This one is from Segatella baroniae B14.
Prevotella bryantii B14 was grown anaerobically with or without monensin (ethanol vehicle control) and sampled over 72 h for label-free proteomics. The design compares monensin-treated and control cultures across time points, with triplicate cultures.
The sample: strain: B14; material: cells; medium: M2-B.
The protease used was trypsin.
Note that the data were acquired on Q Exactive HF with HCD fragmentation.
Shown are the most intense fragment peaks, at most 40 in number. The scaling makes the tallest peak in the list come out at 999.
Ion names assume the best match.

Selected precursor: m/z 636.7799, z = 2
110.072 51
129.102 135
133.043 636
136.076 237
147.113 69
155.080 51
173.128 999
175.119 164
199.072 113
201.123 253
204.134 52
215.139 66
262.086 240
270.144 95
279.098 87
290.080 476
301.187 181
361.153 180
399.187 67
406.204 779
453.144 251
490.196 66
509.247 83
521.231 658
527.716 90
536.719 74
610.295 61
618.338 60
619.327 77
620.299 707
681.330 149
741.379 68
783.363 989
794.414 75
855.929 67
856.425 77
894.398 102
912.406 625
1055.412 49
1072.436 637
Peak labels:
y1 175.119
y4 406.204
y5 521.231
y6 620.299
y7 783.363
y8 912.406
y9 1072.436
y9++ 536.719
b2 201.123
b3 361.153
b4 490.196
y8-H2O 894.398
y9-NH3 1055.412
y9-H2O++ 527.716
a2 173.128
int. C(+57.02)E-CO 262.086
int. C(+57.02)E 290.080
int. C(+57.02)EY 453.144
imm(C(cam)) 133.043
imm(Y) 136.076
Candidates, best first:
* SLC(+57.02)EYVDGSSR (very strong, 99%)
PTMs: carbamidomethylation on C3 | Mass error: +0.0 ppm | Explained intensity: 83% | Bond coverage: 7 of 10 | Organism: Segatella baroniae | Order taken from the database: S1-L2, G8-S10